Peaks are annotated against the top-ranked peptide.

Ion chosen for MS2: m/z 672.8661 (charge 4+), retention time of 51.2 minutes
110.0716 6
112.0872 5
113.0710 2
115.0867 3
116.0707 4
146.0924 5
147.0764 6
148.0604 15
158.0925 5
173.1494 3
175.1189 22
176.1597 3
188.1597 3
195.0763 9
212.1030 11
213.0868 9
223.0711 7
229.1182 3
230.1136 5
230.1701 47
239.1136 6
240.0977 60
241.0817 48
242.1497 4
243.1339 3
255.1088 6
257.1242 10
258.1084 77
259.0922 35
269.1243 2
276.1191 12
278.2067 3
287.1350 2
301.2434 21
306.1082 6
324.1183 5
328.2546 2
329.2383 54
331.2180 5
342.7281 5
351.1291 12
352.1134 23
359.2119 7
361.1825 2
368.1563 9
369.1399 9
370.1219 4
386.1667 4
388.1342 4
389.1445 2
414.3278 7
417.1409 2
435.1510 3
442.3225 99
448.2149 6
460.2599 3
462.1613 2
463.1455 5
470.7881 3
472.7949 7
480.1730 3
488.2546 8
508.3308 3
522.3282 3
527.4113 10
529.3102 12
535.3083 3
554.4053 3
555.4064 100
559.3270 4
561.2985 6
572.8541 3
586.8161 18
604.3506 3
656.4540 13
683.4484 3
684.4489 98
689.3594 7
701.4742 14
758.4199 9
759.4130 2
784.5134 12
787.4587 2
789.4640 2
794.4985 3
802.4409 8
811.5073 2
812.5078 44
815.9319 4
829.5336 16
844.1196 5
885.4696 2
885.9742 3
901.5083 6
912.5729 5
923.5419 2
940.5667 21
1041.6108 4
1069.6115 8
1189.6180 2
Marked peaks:
y1 +R	175.1189
y3 +GE	361.1825
y4 +S	448.2149
y5 +I	561.2985
y6 +Q	689.3594
y7 +L	802.4409
y8 +V	901.5083
y9++ +R	529.3102
y10++ +D	586.8161
b1 +(+229.16)-E	359.2119
b2 +E	488.2546
b4++ +VK(+229.16)	472.7949
b5++ +V	522.3282
b9++	758.4199
b10++ +D	815.9319
y1-NH3	158.0925
y2-NH3	287.1350
b11-NH3++	885.4696
a1	331.2180
a2	460.2599
a3	559.3270
Imm-R-NH3	112.0872
whole tag	230.1701
b11-NH3++ isotope	885.9742
Interpretation: (+229.16)-EEVK(+229.16)VEVEDDRVLQISGER as its M+1 isotope
Confidence: 35%

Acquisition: The sample was obtained from Lathyrus oleraceus subsp. oleraceus. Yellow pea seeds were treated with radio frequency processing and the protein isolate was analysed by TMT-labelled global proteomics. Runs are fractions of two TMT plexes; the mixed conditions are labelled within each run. Proteins were proteolysed with trypsin. Recorded with HCD fragmentation (instrument: Q Exactive).